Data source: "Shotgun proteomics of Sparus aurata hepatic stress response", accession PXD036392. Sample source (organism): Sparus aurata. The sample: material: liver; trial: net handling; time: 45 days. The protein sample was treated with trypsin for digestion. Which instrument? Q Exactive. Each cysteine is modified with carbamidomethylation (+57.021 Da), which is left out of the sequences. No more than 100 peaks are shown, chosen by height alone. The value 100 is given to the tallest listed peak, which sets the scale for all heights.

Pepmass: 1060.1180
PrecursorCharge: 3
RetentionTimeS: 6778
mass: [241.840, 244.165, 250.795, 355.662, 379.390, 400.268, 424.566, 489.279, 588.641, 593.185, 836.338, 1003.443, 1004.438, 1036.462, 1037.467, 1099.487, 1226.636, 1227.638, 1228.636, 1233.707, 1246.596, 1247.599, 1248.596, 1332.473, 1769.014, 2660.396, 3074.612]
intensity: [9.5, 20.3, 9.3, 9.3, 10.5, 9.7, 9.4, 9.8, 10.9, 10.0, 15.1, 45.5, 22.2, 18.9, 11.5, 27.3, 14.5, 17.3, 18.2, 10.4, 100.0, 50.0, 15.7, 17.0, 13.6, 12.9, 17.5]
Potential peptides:
1) FCASGPHNGEDCPSWMVPISICTSEDPK (possible, 60%)
2) other (possible, 40%)
Precursor neutral mass: 3177.332 Da
Matched peaks: 1246.596 -> y11 | 1247.599 -> y11 isotope | 244.165 -> y2 | 1036.462 -> y9 | 1332.473 -> b12 | 1248.596 -> y11 2nd isotope | 836.338 -> y7 | 1037.467 -> y9 isotope